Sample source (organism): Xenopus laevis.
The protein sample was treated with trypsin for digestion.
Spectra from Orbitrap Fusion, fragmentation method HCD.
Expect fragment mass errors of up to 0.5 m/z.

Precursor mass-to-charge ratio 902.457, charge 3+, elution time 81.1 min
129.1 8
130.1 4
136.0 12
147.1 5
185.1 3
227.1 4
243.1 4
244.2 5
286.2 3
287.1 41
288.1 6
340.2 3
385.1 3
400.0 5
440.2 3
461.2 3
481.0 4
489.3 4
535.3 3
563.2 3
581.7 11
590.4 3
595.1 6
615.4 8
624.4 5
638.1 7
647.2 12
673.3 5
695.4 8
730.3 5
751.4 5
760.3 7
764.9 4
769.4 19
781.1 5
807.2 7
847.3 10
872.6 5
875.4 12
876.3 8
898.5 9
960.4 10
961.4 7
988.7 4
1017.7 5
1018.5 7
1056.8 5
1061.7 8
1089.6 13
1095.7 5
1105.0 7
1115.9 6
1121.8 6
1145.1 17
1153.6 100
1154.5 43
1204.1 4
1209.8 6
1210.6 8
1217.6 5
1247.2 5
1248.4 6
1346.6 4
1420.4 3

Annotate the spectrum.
[(129.1, "y1-H2O"), (147.1, "y1"), (287.1, "b2"), (400.0, "b3"), (461.2, "y4"), (647.2, "y6"), (760.3, "y7"), (769.4, "y23+++"), (847.3, "y8"), (872.6, "y17++"), (960.4, "y9"), (961.4, "y9 isotope"), (1061.7, "y21++"), (1105.0, "y22++"), (1153.6, "y23++"), (1217.6, "y12"), (1346.6, "y13")]

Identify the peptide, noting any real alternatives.
[Acetyl]-MLLPSSGPHGPNEEGTVLSIGETGRK
Reliability: very strong, 99%
Could also be: none

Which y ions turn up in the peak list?
y1, y4, y6, y7, y8, y9, y12, y13, y17, y21, y22 and y23.